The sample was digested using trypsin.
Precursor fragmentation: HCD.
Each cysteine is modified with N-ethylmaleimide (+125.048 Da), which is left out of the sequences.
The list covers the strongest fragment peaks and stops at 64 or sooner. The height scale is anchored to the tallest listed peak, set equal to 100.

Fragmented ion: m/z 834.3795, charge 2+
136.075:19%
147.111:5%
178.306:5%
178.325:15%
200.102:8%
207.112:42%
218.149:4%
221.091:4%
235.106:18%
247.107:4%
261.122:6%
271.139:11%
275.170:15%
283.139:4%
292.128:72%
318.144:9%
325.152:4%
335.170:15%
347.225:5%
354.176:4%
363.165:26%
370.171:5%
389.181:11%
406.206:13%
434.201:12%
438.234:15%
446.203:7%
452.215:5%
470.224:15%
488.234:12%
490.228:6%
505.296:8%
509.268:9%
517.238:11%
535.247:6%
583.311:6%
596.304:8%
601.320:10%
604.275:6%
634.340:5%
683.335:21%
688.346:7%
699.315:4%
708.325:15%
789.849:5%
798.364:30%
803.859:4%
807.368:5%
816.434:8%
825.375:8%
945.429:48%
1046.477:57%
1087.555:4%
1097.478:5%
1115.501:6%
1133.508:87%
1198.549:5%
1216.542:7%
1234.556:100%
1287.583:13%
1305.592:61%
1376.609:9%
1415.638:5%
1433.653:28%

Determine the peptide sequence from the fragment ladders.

Charge 2+ and m/z 834.3795 put the neutral mass of the precursor at 1666.744 Da.

y series, reading in from the C-terminus, initial value water plus a proton (19.018):
y1 147.111: +128.093 = K
y2 218.149: +71.038 = A
y3 275.170: +57.021 = G
y4 438.234: +163.064 = Y
y5 509.268: +71.034 = A
y6 596.304: +87.036 = S
y7 683.335: +87.031 = S
y8 798.364: +115.029 = D
y9 945.429: +147.065 = F
y10 1046.477: +101.048 = T
y11 1133.508: +87.031 = S
y12 1234.556: +101.048 = T
y13 1305.592: +71.036 = A
y? 1433.653: +128.061 = possibly Q, or A + G (order not shown)
Step from the final y ion to the whole peptide (MH+): 234.10 = possibly A + Y, or F + S, or H + P (order not shown)

b series, reading in from the N-terminus, initial value a proton (1.007):
b2 235.106: +234.099 = possibly A + Y, or F + S, or H + P (order not shown)
b3 292.128: +57.022 = G
b4 363.165: +71.037 = A
b5 434.201: +71.036 = A
b6 535.247: +101.046 = T

Together the steps give [gap 234.099]GAATSTFDSSAYGAK, with each open stretch written as its mass.

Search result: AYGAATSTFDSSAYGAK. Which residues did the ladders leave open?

- AY: calculated 234.100, observed 234.099
Calculated mass 1666.747 Da; observed 1666.744 Da.

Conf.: 0.99
What each peak is:
147.111  y1
218.149  y2
275.170  y3
438.234  y4
509.268  y5
596.304  y6
683.335  y7
798.364  y8
945.429  y9
1046.477  y10
1133.508  y11
1234.556  y12
1305.592  y13
1433.653  y15
235.106  b2
292.128  b3
363.165  b4
434.201  b5
535.247  b6
1115.501  y11-H2O
1216.542  y12-H2O
1287.583  y13-H2O
1415.638  y15-H2O
708.325  y15-H2O++
789.849  y16-H2O++
517.238  b6-H2O
604.275  b7-H2O
207.112  a2
335.170  a4
406.206  a5
825.375  p-H2O++
200.102  internal-GAA
221.091  internal-YG
136.075  Imm-Y